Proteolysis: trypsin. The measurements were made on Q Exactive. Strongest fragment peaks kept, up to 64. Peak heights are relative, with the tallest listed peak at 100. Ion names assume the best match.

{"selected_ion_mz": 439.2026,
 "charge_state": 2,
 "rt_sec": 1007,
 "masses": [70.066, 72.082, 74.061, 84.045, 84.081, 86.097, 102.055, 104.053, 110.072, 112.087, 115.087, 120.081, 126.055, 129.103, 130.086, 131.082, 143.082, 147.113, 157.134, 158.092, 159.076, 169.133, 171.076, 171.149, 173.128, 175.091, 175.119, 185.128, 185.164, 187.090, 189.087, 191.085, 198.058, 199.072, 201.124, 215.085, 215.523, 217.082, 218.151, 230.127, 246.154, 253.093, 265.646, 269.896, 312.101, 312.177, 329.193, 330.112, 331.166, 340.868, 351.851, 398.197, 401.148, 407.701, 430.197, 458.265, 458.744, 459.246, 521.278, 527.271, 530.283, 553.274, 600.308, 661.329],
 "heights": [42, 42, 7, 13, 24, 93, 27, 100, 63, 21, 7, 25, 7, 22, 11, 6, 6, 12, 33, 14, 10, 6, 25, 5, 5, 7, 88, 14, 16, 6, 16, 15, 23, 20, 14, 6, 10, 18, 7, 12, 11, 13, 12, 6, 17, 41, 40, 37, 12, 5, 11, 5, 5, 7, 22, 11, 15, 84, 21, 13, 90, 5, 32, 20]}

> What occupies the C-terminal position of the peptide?
R (arginine).

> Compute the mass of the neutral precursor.
Evaluating 2 × (m/z − 1.00728) gives 876.391 Da.

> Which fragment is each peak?
175.119: y1 +R, 312.177: y2 +H, 459.246: y3 +F, 530.283: y4 +A, 265.646: y4^2, 661.329: y5 +M, 331.166: y5^2, 217.082: b2 +ES, 158.092: y1-NH3, 199.072: b2-H2O, 330.112: b3-H2O, 401.148: b4-H2O, 102.055: a1, 189.087: a2, 430.197: p-H2O^2, 84.045: imm E-H2O, 104.053: imm M, 110.072: imm H, 112.087: imm R-NH3, 120.081: imm F

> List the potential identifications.
ESMAFHR
Assignment confidence: 99%

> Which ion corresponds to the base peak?
The signal at m/z 104.053 corresponds to imm M, namely the immonium ion of methionine.